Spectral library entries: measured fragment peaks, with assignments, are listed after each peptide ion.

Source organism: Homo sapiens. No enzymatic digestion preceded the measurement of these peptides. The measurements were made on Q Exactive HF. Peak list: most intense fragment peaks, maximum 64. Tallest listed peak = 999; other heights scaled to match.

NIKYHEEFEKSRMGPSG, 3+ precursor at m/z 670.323
    (147.076 144)
    (200.140 999) <a2>
    (209.139 218)
    (228.138 155) <b2>
    (237.133 189)
    (240.135 230)
    (274.092 140)
    (301.123 176)
    (347.180 187)
    (391.203 138)
    (410.210 140) <y8 2+>
    (457.723 131) <b7 2+>
    (505.255 293)
    (540.781 562)
    (583.299 173)
    (589.283 134)
    (594.608 191)
    (611.294 127)
    (612.784 134) <y11 2+>
    (615.793 139)
    (623.317 169)
    (626.055 147)
    (626.312 171)
    (630.313 320)
    (632.302 154)
    (636.317 146)
    (636.561 132)
    (640.650 177)
    (641.018 130)
    (643.583 146)
    (643.825 165)
    (644.068 144)
    (647.828 199)
    (648.077 251)
    (648.330 343)
    (652.336 138)
    (653.328 181)
    (659.324 128)
    (664.653 332) <parent-NH3 3+>
    (665.856 142)
    (666.093 213)
    (666.343 241)
    (685.712 137)
    (691.318 474) <y7>
    (745.847 533) <y13 2+>
    (748.381 136)
    (753.839 157)
    (754.351 160)
    (781.395 189) <b12 2+>
    (785.391 128) <b6>
    (817.885 147)
    (818.403 139)
    (819.405 364) <y8>
    (827.372 774) <y14 2+>
    (827.887 456)
    (878.445 171)
    (878.929 177)
    (891.426 965) <y15 2+>
    (891.906 666)
    (948.444 300) <y9>
    (970.485 218)
    (1095.508 207) <y10>
    (1224.542 132)
    (1353.590 126) <y12>
P(correct): 99%

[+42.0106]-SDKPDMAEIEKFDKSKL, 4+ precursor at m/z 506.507
    (146.061 88)
    (159.092 182)
    (173.092 110)
    (188.071 843)
    (197.128 81)
    (201.087 143)
    (205.097 406)
    (209.092 92)
    (213.088 92)
    (215.139 257)
    (216.136 196)
    (226.119 284)
    (232.171 84)
    (233.175 90)
    (240.137 183)
    (243.127 84)
    (244.131 165)
    (260.196 119) <y2>
    (344.128 101) <int. PDM>
    (347.227 130) <y3>
    (354.230 90)
    (363.230 75)
    (379.237 128)
    (395.747 632)
    (403.277 75)
    (404.752 687)
    (406.898 108)
    (433.267 166)
    (464.284 117)
    (475.323 153) <y4>
    (488.331 392)
    (488.774 265) <y8-H2O 2+>
    (489.300 181)
    (497.272 117)
    (497.783 293) <y8 2+>
    (530.803 129)
    (544.310 131)
    (544.794 80)
    (553.298 157)
    (554.322 330) <y9 2+>
    (567.243 86) <b5-H2O>
    (585.252 999) <b5>
    (587.248 168)
    (588.814 95)
    (590.349 111) <y5>
    (606.325 121)
    (609.842 280) <y10-H2O 2+>
    (618.848 321) <y10 2+>
    (640.286 86)
    (646.390 190)
    (647.376 74)
    (654.364 291) <y11 2+>
    (698.282 113) <b6-H2O>
    (716.292 360) <b6>
    (737.418 252) <y6>
    (760.382 80)
    (769.343 88)
    (787.334 106) <b7>
    (790.480 238)
    (808.494 674)
    (825.921 188) <y14 2+>
    (865.512 199) <y7>
    (976.539 86) <y8-H2O>
    (994.553 191) <y8>
P(correct): 99%